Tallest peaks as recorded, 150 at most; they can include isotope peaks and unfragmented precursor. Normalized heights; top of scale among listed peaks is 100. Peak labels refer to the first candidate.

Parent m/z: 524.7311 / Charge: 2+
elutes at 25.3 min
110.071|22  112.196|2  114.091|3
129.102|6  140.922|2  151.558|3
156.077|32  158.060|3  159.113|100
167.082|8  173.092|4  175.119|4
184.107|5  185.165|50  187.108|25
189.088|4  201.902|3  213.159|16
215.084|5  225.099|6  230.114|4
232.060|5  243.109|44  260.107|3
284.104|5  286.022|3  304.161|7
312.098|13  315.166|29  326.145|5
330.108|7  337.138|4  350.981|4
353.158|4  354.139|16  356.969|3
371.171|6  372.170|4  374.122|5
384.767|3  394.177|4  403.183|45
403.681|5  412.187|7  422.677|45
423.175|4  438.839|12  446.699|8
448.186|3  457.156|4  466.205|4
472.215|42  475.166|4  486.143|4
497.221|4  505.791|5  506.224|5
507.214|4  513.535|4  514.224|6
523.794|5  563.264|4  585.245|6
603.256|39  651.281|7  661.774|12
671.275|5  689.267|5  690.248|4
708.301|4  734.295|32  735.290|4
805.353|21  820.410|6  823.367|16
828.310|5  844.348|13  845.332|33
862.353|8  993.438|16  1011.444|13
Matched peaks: 159.113 a2, 422.677 y7-H2O++, 243.109 y2, 472.215 y4, 603.256 y5, 845.332 y7-NH3, 734.295 y6, 156.077 y1, 315.166 b3, 187.108 b2, 110.071 H immonium, 354.139 y3-NH3, 844.348 y7-H2O, 862.353 y7, 225.099 y2-H2O, 371.171 y3, 585.245 y5-H2O, 353.158 y3-H2O, 423.175 y7-H2O++ iso1, 230.114 TQ internal, 448.186 MTQS internal, 260.107 QM internal
Proposed peptides: {"SVQMMTQSH": "99%"}
Calculated monoisotopic mass: 1047.4478 Da
Mass error: -0.1 ppm
Bonds covered: 7 of 8
From protein: Serpin B13 (SERPINB13, Q9UIV8)
Residues: 210-218
Species: Homo sapiens
Neutral mass: 1047.448 Da
Stretches of unproven order: S1-V2

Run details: Species: Homo sapiens. MS2 fragmentation method: HCD.